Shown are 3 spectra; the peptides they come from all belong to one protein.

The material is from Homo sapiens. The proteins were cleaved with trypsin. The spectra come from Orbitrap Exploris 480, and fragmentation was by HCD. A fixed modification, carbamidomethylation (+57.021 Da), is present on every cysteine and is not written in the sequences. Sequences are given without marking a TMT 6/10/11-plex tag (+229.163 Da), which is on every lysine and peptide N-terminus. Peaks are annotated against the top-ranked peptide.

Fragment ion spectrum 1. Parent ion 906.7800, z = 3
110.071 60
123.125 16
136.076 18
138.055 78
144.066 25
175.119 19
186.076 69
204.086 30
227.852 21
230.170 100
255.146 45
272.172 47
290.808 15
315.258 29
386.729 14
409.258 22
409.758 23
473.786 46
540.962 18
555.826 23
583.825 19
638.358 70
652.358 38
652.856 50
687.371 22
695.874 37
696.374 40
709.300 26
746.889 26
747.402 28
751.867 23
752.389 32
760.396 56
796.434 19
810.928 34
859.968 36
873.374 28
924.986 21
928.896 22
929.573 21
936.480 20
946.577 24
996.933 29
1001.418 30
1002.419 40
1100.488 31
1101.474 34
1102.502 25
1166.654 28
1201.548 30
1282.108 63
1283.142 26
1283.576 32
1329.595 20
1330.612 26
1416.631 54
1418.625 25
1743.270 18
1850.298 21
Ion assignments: y1 +R = 175.12, y2 +P = 272.17, y7 = 1001.42, y8 +V = 1100.49, b4^2+ = 473.79, b6 +YG = 1166.65, b6^2+ = 583.83, b7^2+ +H = 652.36, b8^2+ +S = 695.87, b9^2+ +E = 760.40, y2-NH3 = 255.15, imm H = 110.07, imm Y = 136.08, cleaved tag = 230.17, b7^2+ isotope = 652.86, b8^2+ isotope = 696.37
Match: TKEEYGHSEVVEYYCNPR - very strong

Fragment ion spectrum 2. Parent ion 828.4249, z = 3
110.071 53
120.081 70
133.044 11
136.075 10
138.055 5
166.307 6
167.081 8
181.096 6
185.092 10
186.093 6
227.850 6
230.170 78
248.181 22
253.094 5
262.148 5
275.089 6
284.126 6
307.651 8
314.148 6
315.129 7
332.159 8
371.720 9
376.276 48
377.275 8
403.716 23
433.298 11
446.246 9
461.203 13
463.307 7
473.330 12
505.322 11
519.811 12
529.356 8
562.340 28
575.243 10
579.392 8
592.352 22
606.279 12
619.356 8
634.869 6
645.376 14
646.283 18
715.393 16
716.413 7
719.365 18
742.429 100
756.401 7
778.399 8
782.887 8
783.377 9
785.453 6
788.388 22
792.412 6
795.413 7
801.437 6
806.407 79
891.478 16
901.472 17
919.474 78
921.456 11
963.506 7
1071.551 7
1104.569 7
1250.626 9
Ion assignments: y1 +K = 376.28, y2 +E = 505.32, y3 +G = 562.34, y5^2+ +PM[+15.9949] = 403.72, y12^2+ = 782.89, b2 +TD = 446.25, b3 +C = 606.28, b4 +L = 719.37, b5 +S = 806.41, b6 +L = 919.47, b9 +PSF = 1250.63, y4-CH4SO = 645.38, y5-CH4SO = 742.43, y5-CH4SO^2+ = 371.72, b5-H2O = 788.39, b6-H2O = 901.47, a5 = 778.40, a6 = 891.48, int. PSF-H2O = 314.15, int. ENA = 315.13, int. PSF = 332.16, int. PSFE = 461.20, int. PSFEN = 575.24, int. PSFENA = 646.28, imm F = 120.08, imm C(cam) = 133.04, cleaved tag = 230.17
Match: TDCLSLPSFENAIPM[+15.9949]GEK - very strong

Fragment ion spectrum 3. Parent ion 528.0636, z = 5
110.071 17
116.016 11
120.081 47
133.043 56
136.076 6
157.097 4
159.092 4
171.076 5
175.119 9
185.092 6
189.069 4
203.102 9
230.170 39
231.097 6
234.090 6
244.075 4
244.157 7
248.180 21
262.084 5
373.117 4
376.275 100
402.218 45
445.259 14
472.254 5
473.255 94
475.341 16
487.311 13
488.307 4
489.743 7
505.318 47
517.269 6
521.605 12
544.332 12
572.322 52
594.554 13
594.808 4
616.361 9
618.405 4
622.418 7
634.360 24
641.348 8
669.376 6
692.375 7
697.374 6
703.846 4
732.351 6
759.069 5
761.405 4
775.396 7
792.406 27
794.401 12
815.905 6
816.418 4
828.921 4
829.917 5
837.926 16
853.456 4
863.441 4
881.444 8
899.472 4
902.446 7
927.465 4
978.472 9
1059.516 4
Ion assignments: y1 +K = 376.28, y2 +E = 505.32, y3 +E = 634.36, y6 +PSC = 978.47, y6^2+ = 489.74, y8^2+ +PL = 594.81, y12^2+ = 837.93, y13^2+ +E = 902.45, b2 +GD = 402.22, b3 +A = 473.26, b4 +V = 572.32, b5 +C = 732.35, b13^2+ = 829.92, y2-H2O = 487.31, y2-H2O^2+ = 244.16, y12-H2O^2+ = 828.92, a3 = 445.26, a4 = 544.33, int. PS-CO = 157.10, int. PS = 185.09, int. TE-CO = 203.10, int. TE = 231.10, int. CT-CO = 234.09, int. CT-H2O = 244.08, int. CT = 262.08, imm C(cam) = 133.04, imm W = 159.09, cleaved tag = 230.17
Match: GDAVCTESGWRPLPSCEEK - very strong

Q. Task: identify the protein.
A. Complement factor H (CFH, P08603).

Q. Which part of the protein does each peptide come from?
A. GDAVCTESGWRPLPSCEEK (247-265), TKEEYGHSEVVEYYCNPR (645-662), TDCLSLPSFENAIPMGEK (987-1004).

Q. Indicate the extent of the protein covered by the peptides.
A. Covered: 55 of 1231 residues = 4%.